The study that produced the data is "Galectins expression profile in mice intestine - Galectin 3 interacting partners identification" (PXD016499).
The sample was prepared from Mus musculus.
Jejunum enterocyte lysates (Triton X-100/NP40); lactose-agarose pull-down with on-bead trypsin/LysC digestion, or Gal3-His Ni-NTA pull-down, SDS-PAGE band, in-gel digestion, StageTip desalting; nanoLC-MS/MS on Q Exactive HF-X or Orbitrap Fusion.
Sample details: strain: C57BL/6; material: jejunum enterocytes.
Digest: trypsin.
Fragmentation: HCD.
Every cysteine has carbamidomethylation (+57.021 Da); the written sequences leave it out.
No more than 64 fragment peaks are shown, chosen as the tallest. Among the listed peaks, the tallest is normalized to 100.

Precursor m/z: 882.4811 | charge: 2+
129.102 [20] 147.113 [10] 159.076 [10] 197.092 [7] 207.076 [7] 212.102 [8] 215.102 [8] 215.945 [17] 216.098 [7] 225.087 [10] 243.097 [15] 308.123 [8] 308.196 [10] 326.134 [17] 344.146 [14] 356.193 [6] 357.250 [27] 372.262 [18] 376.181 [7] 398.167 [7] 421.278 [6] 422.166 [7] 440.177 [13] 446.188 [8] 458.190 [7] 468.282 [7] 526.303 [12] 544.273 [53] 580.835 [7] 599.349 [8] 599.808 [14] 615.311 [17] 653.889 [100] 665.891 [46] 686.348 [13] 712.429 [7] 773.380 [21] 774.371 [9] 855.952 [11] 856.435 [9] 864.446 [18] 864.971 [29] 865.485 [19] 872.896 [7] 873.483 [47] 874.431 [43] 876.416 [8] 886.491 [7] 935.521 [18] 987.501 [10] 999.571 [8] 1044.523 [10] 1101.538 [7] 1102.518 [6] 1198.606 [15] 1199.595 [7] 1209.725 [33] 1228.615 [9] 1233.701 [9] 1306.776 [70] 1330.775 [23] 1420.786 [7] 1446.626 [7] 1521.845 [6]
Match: [Acetyl]-EATNPPIIQEEKPKK (0.65) or none of these (0.35)
Observed mass: 1762.948 Da
Assigned peaks:
ion	m/z
y1	147.113
y3	372.262
y7	886.491
y8	999.571
y10	1209.725
y11	1306.776
y11(2+)	653.889
y13	1521.845
b2	243.097
b3	344.146
b4	458.190
y1-H2O	129.102
b2-H2O	225.087
b3-H2O	326.134
b4-H2O	440.177
a2	215.102
precursor-H2O(2+)	873.483
int PPI	308.196
int PPII	421.278